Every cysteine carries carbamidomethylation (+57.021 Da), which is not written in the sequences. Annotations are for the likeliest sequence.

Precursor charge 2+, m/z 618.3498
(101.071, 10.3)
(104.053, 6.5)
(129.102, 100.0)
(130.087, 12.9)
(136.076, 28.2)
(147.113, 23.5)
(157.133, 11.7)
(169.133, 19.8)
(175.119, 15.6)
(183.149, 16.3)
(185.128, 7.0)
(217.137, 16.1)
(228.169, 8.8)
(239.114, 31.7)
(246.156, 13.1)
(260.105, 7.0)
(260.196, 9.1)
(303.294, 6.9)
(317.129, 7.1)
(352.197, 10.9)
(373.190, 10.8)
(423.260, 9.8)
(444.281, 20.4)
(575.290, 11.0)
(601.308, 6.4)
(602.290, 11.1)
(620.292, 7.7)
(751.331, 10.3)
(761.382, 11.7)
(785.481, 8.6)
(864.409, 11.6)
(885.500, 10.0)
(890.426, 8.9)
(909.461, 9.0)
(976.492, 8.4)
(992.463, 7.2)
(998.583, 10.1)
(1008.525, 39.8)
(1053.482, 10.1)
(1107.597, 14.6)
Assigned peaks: y1 +K 147.113 | y2 +L 260.196 | y3 +Y 423.260 | y7 909.461 | y8 +V 1008.525 | y9 +V 1107.597 | b2 +KV 228.169 | b8 976.492 | y1-H2O 129.102 | y1-NH3 130.087 | imm Y 136.076
Leading candidate: KVVEDIEYLK
Reliability: 0.99
PTMs: none
Chemical formula: C57H94N12O18
Calculated monoisotopic mass: 1234.6809 Da
Backbone bonds with an ion: 6 of 9
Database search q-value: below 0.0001
From protein: NADH dehydrogenase [ubiquinone] 1 alpha subcomplex subunit 10, mitochondrial (NDUFA10, O95299)
Position in protein: 268-277
Observed mass: 1234.685 Da
Stretches of unproven order: E4-E7

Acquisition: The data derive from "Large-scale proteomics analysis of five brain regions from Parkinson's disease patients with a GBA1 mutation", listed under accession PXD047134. This sample is of Homo sapiens origin. Sample details: material: brain tissue; clinical group: control. enzyme=trypsin. The instrument in this experiment was Q Exactive HF; ions were fragmented by HCD.